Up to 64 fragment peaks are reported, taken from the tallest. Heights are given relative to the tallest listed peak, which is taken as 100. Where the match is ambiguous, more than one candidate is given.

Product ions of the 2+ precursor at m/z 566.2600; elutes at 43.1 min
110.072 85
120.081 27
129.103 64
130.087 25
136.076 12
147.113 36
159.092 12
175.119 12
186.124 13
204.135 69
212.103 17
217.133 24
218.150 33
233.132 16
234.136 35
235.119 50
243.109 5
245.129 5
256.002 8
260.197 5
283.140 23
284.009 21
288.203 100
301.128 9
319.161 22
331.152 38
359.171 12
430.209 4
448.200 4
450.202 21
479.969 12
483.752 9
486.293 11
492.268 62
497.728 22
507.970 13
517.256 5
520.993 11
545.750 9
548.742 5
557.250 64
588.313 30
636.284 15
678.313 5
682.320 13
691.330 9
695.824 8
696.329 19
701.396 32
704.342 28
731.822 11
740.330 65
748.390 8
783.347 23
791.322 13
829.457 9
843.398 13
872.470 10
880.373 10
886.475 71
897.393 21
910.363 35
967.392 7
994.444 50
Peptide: HPNFWMDGK
ID confidence: good
Chemical formula: C52H70N14O13S; Calculated monoisotopic mass: 1130.4967 Da; Share of listed intensity explained: 49%; Bond coverage: 8 of 8; Protein: Tyrosine-protein kinase ITK/TSK (ITK, Q08881); Location: 121-129
Fragment ions: 147.11 y1; 204.14 y2; 319.16 y3; 450.20 y4; 636.28 y5; 783.35 y6; 897.39 y7; 994.44 y8; 497.73 y8(2+); 235.12 b2; 129.10 y1-H2O; 130.09 y1-NH3; 186.12 y2-H2O; 880.37 y7-NH3; 331.15 b3-H2O; 910.36 b7-H2O; 967.39 b8-H2O; 557.25 precursor-H2O(2+); 212.10 int(PN); 359.17 int(PNF); 448.20 int(NFW); 791.32 int(PNFWMD); 110.07 imm H; 120.08 imm F; 159.09 imm W

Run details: Biological source: Homo sapiens. The technique used to fragment the peptides was HCD.